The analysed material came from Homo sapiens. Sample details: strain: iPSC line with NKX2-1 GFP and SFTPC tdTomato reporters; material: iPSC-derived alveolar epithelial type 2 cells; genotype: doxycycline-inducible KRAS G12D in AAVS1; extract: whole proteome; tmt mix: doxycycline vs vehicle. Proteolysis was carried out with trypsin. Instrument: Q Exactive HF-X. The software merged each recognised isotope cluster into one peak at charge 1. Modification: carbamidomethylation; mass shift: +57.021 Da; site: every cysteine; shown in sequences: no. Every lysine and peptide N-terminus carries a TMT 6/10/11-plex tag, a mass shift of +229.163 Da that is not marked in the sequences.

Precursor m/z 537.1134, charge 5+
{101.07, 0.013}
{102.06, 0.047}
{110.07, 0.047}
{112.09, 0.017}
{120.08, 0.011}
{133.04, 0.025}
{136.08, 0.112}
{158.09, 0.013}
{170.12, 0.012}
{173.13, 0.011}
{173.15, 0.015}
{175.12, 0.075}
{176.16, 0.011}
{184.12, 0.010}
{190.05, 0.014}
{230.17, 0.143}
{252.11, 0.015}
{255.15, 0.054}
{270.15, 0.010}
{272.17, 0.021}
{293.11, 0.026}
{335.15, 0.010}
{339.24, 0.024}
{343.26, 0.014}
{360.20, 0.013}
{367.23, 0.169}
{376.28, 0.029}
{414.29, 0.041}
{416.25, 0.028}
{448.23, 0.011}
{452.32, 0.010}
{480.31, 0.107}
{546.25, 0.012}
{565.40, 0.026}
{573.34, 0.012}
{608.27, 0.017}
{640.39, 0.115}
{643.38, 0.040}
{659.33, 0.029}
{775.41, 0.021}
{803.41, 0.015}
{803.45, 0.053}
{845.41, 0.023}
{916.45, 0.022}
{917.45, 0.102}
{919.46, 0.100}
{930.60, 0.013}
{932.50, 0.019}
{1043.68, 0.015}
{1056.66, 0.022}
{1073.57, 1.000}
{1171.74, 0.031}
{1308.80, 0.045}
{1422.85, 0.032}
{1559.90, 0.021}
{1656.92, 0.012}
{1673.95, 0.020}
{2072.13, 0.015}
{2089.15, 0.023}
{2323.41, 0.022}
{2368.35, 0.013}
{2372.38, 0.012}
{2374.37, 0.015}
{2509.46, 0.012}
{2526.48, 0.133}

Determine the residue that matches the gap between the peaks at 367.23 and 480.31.
With a residue mass of 113.08, leucine or isoleucine (L/I) matches the gap of 113.08.

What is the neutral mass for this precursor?
The calculation (m/z − 1.00728) × 5 returns 2680.531 Da.

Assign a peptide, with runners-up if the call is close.
HLISSLQNHNHQLKGEVLR
ID confidence: confident, 99%

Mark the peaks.
101.07 -> immonium Q, 102.06 -> immonium E, 110.07 -> immonium H, 112.09 -> immonium R-NH3, 158.09 -> y1-NH3, 175.12 -> y1, 184.12 -> b1^2, 230.17 -> intact tag, 339.24 -> a1, 367.23 -> b1, 452.32 -> a2, 480.31 -> b2, 565.40 -> a3, 573.34 -> y5, 930.60 -> y6, 1043.68 -> y7, 1171.74 -> y8, 1308.80 -> y9, 1422.85 -> y10, 1559.90 -> y11, 1656.92 -> y12-NH3, 1673.95 -> y12, 2072.13 -> y16-NH3, 2089.15 -> y16

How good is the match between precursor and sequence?
The m/z should be 537.1131 in theory, so the error is +0.6 ppm.

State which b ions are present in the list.
b1 and b2.

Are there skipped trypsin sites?
Total missed: 1 (after K14).